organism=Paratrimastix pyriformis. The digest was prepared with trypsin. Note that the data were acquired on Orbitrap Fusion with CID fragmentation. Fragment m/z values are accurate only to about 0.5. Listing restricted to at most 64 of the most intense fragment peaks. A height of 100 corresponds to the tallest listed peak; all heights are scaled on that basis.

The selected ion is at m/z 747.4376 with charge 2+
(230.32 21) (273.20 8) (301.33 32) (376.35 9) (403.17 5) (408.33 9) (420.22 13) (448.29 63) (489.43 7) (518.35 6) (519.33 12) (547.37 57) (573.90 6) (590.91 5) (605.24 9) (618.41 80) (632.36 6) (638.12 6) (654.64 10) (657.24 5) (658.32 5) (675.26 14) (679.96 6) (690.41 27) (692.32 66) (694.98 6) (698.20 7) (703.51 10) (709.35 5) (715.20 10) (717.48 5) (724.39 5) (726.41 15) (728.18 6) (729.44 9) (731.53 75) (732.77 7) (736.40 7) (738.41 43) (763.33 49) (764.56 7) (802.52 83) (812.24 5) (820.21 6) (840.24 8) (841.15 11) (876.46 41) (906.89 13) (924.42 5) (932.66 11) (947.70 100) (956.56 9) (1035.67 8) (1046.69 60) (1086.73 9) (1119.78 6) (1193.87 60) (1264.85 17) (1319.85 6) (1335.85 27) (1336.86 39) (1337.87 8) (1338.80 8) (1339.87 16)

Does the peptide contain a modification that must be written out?
Yes, it is modified: a TMT 6/10/11-plex tag on the N-terminus.

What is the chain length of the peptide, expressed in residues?
It has 12 residues.

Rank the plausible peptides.
[+229.1629]-AFVAIAPGYISR (confidence 99%)

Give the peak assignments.
692.32  y6
763.33  y7
876.46  y8
947.70  y9
1046.69  y10
1193.87  y11
301.33  b1
448.29  b2
547.37  b3
618.41  b4
731.53  b5
802.52  b6
956.56  b8
1119.78  b9
1319.85  b11
675.26  y6-NH3
273.20  a1
420.22  a2
519.33  a3
703.51  a5
738.41  p-H2O++

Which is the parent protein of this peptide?
dolichyl-diphosphooligosaccharide--protein glycotransferase (PAPYR_2101, A0ABQ8UQT7), residues 985 to 996 (not unique: other genes encoding it, 1).

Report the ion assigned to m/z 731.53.
The signal at m/z 731.53 is annotated b5: the first 5 residues (AFVAI), charge 1+.

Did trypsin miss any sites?
Missed sites: 0.

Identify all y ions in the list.
y6, y7, y8, y9, y10 and y11.